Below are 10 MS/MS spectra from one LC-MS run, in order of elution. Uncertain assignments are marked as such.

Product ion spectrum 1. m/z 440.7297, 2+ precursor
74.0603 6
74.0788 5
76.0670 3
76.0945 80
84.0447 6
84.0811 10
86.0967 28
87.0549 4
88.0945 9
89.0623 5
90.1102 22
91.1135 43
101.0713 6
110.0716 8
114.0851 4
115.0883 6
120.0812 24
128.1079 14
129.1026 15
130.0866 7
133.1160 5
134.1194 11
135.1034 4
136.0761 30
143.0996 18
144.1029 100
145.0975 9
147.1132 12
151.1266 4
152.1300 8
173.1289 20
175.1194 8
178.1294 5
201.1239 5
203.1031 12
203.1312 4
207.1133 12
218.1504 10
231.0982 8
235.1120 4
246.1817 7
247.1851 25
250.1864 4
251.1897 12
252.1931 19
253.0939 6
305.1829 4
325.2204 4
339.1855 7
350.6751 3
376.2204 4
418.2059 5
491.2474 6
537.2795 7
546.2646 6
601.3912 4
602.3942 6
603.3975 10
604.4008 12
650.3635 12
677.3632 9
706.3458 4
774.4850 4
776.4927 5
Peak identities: no assignments
Candidates: unknown

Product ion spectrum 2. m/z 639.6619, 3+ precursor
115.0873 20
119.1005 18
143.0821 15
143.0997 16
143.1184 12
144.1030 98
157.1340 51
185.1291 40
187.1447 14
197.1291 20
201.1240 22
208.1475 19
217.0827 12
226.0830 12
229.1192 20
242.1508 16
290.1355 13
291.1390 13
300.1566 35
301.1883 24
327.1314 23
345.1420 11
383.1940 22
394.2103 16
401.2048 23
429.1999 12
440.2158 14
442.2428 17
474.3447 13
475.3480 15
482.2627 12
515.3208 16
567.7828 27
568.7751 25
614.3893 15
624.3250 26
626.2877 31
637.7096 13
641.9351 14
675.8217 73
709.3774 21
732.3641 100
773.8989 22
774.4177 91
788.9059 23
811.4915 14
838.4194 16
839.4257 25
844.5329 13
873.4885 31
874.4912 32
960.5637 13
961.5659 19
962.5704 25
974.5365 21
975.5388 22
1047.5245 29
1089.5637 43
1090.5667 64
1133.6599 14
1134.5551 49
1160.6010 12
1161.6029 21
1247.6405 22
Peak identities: no assignments
Candidates: no reliable match

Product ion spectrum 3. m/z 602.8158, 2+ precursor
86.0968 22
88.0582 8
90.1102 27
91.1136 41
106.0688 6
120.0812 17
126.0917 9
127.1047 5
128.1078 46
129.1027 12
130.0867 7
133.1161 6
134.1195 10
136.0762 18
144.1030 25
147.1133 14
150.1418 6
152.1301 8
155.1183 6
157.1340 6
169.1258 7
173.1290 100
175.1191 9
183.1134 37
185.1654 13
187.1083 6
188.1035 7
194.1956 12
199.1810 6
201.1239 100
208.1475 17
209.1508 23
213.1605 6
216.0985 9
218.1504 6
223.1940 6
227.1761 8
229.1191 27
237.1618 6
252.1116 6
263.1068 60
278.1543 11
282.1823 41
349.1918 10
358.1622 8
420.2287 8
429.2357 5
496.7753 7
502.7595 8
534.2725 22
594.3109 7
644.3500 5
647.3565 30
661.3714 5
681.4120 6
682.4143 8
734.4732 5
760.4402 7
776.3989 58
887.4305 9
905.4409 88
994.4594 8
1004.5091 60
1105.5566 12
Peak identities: no assignments
Candidates: unknown

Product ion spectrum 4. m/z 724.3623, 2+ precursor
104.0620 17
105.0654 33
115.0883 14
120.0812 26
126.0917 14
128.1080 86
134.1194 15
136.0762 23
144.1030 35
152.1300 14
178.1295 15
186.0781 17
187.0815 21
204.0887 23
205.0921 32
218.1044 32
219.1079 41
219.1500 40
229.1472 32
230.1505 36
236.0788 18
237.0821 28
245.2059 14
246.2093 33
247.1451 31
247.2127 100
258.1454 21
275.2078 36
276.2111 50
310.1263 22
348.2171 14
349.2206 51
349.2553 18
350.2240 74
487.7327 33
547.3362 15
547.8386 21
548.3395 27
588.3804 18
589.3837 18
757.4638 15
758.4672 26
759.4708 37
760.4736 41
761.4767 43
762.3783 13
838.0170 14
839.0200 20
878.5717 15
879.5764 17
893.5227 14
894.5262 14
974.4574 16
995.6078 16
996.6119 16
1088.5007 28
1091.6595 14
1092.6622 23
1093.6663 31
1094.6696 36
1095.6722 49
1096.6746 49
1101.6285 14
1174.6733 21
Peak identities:
ion	m/z
y8	762.3783
y10	974.4574
y10(2+)	487.7327
y12	1088.5007
b2	247.1451
a2	219.1500
F immonium	120.0812
Candidates:
- FVIGGPN[+0.9840]GDSGLTGR (prob. 0.65)

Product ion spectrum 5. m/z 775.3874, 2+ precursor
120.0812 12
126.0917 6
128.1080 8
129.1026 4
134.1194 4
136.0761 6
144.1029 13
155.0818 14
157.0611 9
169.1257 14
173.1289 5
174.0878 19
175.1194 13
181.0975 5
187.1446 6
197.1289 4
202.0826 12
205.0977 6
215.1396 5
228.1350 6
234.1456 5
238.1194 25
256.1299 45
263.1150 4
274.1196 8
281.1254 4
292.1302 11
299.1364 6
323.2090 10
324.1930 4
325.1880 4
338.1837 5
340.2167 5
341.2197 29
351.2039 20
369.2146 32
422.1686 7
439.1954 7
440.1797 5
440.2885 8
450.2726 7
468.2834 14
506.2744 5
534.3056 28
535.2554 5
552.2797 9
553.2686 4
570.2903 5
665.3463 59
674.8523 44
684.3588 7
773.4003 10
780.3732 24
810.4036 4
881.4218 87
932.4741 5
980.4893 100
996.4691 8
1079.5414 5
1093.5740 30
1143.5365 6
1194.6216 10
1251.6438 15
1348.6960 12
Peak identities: no assignments
Candidates: no peptide assigned

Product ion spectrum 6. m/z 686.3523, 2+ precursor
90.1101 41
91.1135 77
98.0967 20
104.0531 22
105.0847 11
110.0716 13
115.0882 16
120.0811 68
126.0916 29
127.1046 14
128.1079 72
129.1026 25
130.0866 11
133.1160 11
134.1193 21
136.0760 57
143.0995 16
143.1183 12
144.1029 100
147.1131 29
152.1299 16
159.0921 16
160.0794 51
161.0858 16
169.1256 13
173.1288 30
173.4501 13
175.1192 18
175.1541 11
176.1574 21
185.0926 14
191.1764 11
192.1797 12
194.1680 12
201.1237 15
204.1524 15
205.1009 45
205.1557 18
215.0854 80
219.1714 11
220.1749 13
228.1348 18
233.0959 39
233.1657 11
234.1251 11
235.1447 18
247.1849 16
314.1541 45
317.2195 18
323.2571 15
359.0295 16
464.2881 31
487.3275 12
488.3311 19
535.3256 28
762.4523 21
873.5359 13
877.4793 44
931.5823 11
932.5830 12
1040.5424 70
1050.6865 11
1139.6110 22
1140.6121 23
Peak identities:
ion	m/z
y1	147.1131
y3	317.2195
y4	464.2881
y5	535.3256
y7	762.4523
y8	877.4793
y9	1040.5424
y10	1139.6110
b2	233.0959
y1-H2O	129.1026
y1-NH3	130.0866
b2-H2O	215.0854
b3-H2O	314.1541
a2	205.1009
M immonium	104.0531
F immonium	120.0811
Y immonium	136.0760
y10 isotope	1140.6121
Candidates:
- MTVYDNIAFGLK (prob. 0.99)

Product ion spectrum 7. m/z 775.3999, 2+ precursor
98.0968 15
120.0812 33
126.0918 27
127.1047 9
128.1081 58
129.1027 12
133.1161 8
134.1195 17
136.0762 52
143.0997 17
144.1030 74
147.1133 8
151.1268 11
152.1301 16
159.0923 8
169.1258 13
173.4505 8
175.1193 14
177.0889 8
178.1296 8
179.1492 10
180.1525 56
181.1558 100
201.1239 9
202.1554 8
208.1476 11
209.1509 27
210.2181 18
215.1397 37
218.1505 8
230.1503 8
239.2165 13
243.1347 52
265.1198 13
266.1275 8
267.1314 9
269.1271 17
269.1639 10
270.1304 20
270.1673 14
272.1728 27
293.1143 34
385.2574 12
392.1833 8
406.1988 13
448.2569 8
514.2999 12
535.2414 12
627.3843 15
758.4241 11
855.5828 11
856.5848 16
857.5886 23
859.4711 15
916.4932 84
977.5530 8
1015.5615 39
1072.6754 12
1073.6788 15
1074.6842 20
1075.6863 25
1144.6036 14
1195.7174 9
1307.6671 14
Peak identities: no assignments
Candidates: not identified

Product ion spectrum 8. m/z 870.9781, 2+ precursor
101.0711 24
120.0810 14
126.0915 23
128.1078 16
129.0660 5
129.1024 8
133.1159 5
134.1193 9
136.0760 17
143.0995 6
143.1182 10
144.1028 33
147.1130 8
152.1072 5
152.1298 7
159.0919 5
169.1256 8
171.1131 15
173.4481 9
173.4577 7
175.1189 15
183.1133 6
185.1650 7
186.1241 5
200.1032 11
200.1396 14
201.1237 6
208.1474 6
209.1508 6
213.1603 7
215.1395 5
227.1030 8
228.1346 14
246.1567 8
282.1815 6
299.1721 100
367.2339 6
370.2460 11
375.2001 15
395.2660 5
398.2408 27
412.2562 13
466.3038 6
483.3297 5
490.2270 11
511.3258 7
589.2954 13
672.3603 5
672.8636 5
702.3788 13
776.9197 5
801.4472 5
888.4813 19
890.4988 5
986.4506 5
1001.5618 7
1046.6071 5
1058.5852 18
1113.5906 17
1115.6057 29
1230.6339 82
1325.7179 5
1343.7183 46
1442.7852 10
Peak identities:
ion	m/z
y1	175.1189
y2	246.1567
y3	375.2001
y4	490.2270
y5	589.2954
y6	702.3788
y7	801.4472
y8	888.4813
y9	1001.5618
y10	1058.5852
y11	1115.6057
y12	1230.6339
y13	1343.7183
y13(2+)	672.3603
y14	1442.7852
b2	171.1131
b3	299.1721
b4	398.2408
b5	511.3258
y13-H2O	1325.7179
y15-H2O(2+)	776.9197
a2	143.1182
a4	370.2460
a5	483.3297
LS-H2O internal	183.1133
VL-CO internal	185.1650
AQ internal	200.1032
QV-CO internal	200.1396
LS internal	201.1237
VL internal	213.1603
QV internal	228.1346
AQVL internal	412.2562
Q immonium	101.0711
y13(2+) isotope	672.8636
Candidates:
- VAQVLN[+0.9840]GGLSVIVDEAR (prob. 0.99)

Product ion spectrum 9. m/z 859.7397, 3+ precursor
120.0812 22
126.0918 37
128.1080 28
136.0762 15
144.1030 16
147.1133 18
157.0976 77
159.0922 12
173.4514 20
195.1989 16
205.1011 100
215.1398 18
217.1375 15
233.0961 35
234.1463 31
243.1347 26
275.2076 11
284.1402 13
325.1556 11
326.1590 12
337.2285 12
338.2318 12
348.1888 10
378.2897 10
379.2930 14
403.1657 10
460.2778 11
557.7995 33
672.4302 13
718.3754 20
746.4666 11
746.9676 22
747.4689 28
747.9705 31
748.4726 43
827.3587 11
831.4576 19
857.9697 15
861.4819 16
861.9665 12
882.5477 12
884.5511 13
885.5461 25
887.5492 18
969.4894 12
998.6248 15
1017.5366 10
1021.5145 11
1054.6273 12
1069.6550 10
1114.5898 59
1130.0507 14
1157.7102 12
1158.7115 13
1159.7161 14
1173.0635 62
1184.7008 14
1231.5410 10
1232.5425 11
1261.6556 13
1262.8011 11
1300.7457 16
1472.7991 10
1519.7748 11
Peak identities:
ion	m/z
y1	147.1133
y4	348.1888
y7	718.3754
y8	831.4576
y9	1017.5366
y10	1114.5898
y10(2+)	557.7995
y11	1261.6556
y18(2+)	1021.5145
y21(2+)	1173.0635
b2	233.0961
b4-H2O	403.1657
a2	205.1011
F immonium	120.0812
W immonium	159.0922
Candidates:
- TMSTDTN[+0.9840]GHIWAFPWIEQLGSGK (prob. 0.70)

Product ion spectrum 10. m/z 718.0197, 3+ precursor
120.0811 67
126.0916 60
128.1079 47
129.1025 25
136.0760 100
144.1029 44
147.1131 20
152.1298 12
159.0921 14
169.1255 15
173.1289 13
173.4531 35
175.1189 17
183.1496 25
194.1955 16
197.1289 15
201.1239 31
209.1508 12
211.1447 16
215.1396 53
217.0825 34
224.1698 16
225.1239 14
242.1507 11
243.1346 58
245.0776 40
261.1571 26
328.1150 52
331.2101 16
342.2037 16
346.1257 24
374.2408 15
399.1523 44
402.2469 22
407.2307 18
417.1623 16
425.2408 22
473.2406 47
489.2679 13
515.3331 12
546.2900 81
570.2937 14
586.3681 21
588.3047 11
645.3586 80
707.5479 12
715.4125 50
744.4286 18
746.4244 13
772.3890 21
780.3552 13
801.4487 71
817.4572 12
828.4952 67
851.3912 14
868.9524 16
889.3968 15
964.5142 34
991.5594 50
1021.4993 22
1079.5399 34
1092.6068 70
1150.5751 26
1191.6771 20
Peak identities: no assignments
Candidates: unassigned

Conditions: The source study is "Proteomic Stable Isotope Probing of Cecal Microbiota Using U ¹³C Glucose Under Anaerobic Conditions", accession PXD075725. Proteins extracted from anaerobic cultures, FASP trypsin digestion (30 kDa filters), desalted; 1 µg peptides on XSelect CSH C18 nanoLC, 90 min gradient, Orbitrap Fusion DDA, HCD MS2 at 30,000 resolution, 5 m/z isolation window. Recorded for this sample: organism: mouse cecal microbiota; treatment: 100% U-13C glucose labelling; medium: deoxygenated M9 medium with 0.3 g/L sodium thioglycolate; setting: anaerobic incubation. Digestion enzyme: trypsin. Acquisition details: instrument Orbitrap Fusion Lumos, fragmentation HCD.